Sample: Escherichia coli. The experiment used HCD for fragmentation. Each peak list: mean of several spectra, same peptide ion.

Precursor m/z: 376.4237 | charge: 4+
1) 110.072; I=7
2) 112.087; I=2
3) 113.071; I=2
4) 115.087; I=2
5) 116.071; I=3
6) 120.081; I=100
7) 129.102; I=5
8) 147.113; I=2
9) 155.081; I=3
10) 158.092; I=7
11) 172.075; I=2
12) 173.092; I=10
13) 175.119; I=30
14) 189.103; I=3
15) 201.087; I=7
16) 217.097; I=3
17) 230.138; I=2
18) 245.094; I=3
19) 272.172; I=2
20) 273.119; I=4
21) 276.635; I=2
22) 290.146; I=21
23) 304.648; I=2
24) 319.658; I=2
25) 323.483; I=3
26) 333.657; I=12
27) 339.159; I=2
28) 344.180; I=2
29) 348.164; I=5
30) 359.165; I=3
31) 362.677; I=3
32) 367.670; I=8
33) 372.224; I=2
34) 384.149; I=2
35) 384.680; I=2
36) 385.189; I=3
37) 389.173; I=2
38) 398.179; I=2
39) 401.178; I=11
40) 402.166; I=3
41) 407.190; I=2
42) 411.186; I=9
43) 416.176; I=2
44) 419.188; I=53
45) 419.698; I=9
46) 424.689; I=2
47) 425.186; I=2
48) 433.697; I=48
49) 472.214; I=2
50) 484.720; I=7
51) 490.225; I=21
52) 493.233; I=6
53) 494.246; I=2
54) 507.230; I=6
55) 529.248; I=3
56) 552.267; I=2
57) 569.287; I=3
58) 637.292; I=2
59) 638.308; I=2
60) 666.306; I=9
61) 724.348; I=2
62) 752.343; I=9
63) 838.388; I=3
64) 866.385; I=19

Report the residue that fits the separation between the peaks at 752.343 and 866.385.
For a gap of 114.042, the match is asparagine (N), with residue mass 114.043.

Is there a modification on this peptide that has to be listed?
Nope.

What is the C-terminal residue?
Arginine (R)

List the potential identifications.
AEHRGGSGNFAEDR
Assignment confidence: 99%
Lower-ranked matches: none

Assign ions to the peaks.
{"imm(F)": 120.08, "y3": 419.19, "b9^2": 433.70, "y1": 175.12, "y2": 290.15, "y4": 490.23, "b9": 866.39, "y3-H2O": 401.18, "a2": 173.09, "b8": 752.34, "b8-H2O^2": 367.67, "imm(H)": 110.07, "y1-NH3": 158.09, "b2": 201.09, "b10^2": 507.23, "b7^2": 348.16, "y2-NH3": 273.12, "y3-NH3": 402.17, "a9": 838.39, "b7-H2O^2": 339.16, "internal GN": 172.08, "b9-NH3^2": 425.19, "imm(R-NH3)": 112.09, "b9-H2O^2": 424.69, "b4": 494.25, "y4-H2O": 472.21, "a8": 724.35, "b6^2": 304.65, "y5": 637.29}

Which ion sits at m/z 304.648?
The annotation at m/z 304.648 is b6^2, which stands for the first 6 residues (AEHRGG), charge 2+.

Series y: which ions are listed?
y1, y2, y3, y4 and y5.

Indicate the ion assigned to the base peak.
The signal at m/z 120.081 corresponds to imm(F), namely the immonium ion of phenylalanine.